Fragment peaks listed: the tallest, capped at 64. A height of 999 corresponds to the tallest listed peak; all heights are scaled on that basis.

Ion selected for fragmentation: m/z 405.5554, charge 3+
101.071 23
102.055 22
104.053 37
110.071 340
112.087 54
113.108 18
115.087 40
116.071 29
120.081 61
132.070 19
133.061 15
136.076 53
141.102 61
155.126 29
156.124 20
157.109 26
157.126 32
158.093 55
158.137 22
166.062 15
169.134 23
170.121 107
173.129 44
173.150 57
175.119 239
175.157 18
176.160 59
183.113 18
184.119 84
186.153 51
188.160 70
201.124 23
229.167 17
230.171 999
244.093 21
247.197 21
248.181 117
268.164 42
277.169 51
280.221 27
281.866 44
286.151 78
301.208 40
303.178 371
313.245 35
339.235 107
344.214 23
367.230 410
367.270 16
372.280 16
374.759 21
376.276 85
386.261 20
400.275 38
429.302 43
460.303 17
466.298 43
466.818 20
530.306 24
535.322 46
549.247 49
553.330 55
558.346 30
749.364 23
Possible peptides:
  [+229.1629]-HVSLMDQR - 0.98
Mods: a TMT 6/10/11-plex tag on the N-terminus | Formula: C48[13C]4H88N15[15N]O15S | Monoisotopic mass: 1213.6440 Da | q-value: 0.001 | Species: Homo sapiens
Peaks accounted for:
- 101.071: imm(Q)
- 104.053: imm(M)
- 110.071: imm(H)
- 112.087: imm(R-NH3)
- 157.109: y1-H2O
- 158.093: y1-NH3
- 173.129: internal SL-CO
- 175.119: y1
- 183.113: internal SL-H2O
- 184.119: b1++
- 201.124: internal SL
- 230.171: whole tag
- 244.093: internal DQ
- 268.164: b3-H2O++
- 277.169: b3++
- 286.151: y2-NH3
- 303.178: y2
- 339.235: a1
- 367.230: b1
- 466.298: b2
- 535.322: b3-H2O
- 549.247: y4
- 553.330: b3
- 749.364: y6

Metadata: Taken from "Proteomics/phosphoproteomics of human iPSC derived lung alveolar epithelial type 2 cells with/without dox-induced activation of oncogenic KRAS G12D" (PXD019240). The sample was taken from Homo sapiens. Experimental condition: strain: iPSC line with NKX2-1 GFP and SFTPC tdTomato reporters; material: iPSC-derived alveolar epithelial type 2 cells; genotype: doxycycline-inducible KRAS G12D in AAVS1; extract: whole proteome; tmt mix: doxycycline vs vehicle. Protein digestion was performed with trypsin. Recorded on Q Exactive HF-X. Fragment m/z values are singly charged equivalents where a charge could be assigned, and as recorded otherwise.